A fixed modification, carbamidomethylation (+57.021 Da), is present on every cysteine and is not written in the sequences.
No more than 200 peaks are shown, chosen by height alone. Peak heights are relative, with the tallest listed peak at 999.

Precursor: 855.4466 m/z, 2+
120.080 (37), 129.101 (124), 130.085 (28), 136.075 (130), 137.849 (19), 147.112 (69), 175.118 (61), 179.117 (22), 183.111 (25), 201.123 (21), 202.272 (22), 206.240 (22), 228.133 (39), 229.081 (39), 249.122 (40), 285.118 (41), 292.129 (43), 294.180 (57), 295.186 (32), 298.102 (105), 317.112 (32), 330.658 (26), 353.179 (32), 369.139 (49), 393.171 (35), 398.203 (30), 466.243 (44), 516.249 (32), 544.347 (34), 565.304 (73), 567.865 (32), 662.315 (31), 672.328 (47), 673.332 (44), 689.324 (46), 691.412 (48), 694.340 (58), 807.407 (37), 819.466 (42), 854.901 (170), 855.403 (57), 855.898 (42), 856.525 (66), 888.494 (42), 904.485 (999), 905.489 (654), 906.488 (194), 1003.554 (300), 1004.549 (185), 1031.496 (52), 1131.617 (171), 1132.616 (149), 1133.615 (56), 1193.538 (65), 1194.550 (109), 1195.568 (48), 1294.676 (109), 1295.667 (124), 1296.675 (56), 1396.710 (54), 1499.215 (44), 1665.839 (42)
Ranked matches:
- IGGSTYQVPIEVSGFR [99%]
PTMs: none
Chemical formula: C77H120N20O24
Calculated monoisotopic mass: 1708.8784 Da
Precursor error: +0.1 ppm
Explained intensity: 61%
Measured neutral mass: 1708.879 Da
Ions assigned:
| m/z | ion |
|---|---|
| 904.485 | y8 |
| 905.489 | y8 isotope |
| 1003.554 | y9 |
| 906.488 | y8 2nd isotope |
| 1004.549 | y9 isotope |
| 1131.617 | y10 |
| 1132.616 | y10 isotope |
| 136.075 | imm(Y) |
| 1294.676 | y11 |
| 565.304 | y5 |
| 175.118 | y1 |
| 694.340 | y6 |
| 1133.615 | y10 2nd isotope |
| 689.324 | b7-H2O |
| 466.243 | y4 |
| 292.129 | int(YQ) |
| 228.133 | b3 |
| 120.080 | imm(F) |
| 398.203 | b5-H2O |

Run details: Digestion was done with trypsin. Acquisition details: instrument Q Exactive, fragmentation HCD.